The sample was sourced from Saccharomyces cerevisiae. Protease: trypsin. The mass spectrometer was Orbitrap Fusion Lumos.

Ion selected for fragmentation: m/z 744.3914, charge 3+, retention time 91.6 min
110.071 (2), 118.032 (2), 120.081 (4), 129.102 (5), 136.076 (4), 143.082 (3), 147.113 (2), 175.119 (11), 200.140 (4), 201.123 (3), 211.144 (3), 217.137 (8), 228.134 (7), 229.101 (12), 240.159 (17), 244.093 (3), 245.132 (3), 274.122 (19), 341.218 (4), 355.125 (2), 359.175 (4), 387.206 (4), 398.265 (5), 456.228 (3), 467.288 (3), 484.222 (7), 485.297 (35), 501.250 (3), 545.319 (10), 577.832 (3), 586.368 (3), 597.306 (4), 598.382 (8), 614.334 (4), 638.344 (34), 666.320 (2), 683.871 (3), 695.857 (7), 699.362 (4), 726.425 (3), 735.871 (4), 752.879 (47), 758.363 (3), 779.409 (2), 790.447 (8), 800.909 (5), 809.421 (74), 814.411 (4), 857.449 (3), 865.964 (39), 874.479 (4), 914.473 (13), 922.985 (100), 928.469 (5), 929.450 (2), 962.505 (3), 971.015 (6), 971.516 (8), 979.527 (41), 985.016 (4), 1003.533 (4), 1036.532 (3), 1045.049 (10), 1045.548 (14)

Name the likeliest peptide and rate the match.
AAMLNLINDNNTRPYILER (prob. 99%)

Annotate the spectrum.
136.076 -> imm Y; 143.082 -> b2; 175.119 -> y1; 200.140 -> internal LN-CO; 217.137 -> internal ML-CO; 228.134 -> internal LN; 245.132 -> internal ML; 274.122 -> b3; 341.218 -> internal LNL; 359.175 -> internal MLN; 387.206 -> b4; 484.222 -> b5-NH3; 501.250 -> b5; 597.306 -> b6-NH3; 614.334 -> b6; 638.344 -> y10(2+); 695.857 -> y11(2+); 752.879 -> y12(2+); 790.447 -> y6; 800.909 -> y13-NH3(2+); 809.421 -> y13(2+); 857.449 -> y14-NH3(2+); 865.964 -> y14(2+); 914.473 -> y15-NH3(2+); 922.985 -> y15(2+); 971.015 -> y16-NH3(2+); 971.516 -> y16-NH3(2+)+i; 979.527 -> y16(2+); 1036.532 -> y17-NH3(2+); 1045.049 -> y17(2+); 1045.548 -> y17(2+)+i

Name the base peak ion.
The signal at m/z 922.985 corresponds to y15(2+), namely the last 15 residues (NLINDNNTRPYILER), charge 2+.

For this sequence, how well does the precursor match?
Error -0.2 ppm vs. calculated m/z 744.3916.

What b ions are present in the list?
b2, b3, b4, b5 and b6.